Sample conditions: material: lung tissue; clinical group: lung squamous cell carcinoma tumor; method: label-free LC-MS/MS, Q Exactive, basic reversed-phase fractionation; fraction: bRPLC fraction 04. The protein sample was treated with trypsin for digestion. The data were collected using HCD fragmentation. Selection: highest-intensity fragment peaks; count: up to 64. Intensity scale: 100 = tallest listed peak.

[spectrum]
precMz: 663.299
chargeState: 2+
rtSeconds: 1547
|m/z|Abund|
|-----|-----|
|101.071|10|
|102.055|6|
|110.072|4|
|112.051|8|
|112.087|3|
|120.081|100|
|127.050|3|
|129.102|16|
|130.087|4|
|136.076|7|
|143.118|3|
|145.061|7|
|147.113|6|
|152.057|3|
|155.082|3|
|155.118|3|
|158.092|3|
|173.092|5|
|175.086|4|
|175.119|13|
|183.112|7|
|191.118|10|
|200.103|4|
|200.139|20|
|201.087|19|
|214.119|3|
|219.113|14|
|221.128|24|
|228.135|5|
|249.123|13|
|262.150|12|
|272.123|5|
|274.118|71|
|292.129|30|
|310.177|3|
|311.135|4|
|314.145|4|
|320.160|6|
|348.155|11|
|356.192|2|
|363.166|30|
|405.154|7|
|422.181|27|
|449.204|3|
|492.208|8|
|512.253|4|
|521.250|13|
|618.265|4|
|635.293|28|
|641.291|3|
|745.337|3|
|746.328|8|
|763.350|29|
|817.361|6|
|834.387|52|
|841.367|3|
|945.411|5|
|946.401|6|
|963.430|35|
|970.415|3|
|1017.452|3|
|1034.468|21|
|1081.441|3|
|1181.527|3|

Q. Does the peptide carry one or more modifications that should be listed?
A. Yes: carbamylation on the N-terminus and carbamidomethylation on C9.

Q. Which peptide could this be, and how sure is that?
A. (carb)-TFAEAQNVC(cam)SR
P(correct): 99%

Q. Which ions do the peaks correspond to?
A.
101.071	Q immonium
102.055	E immonium
112.087	R-NH3 immonium
120.081	F immonium
145.061	b1
158.092	y1-NH3
173.092	int. AE-CO
175.119	y1
191.118	int. FA-CO
200.103	int. AQ
201.087	int. AE
214.119	int. NV
219.113	int. FA
262.150	y2
272.123	int. AEA
274.118	b2-H2O
292.129	b2
314.145	int. AQN
348.155	int. FAE
363.166	b3
405.154	y3-NH3
422.181	y3
492.208	b4
521.250	y4
618.265	y5-NH3
635.293	y5
745.337	y6-H2O
746.328	y6-NH3
763.350	y6
817.361	y7-NH3
834.387	y7
945.411	y8-H2O
946.401	y8-NH3
963.430	y8
1034.468	y9
1181.527	y10

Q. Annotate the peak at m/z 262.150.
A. Ion: y2. m/z: 262.150. Corresponds to the last 2 residues (SR), charge 1+.

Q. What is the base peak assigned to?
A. Peak m/z 120.081 -> F immonium: the immonium ion of phenylalanine.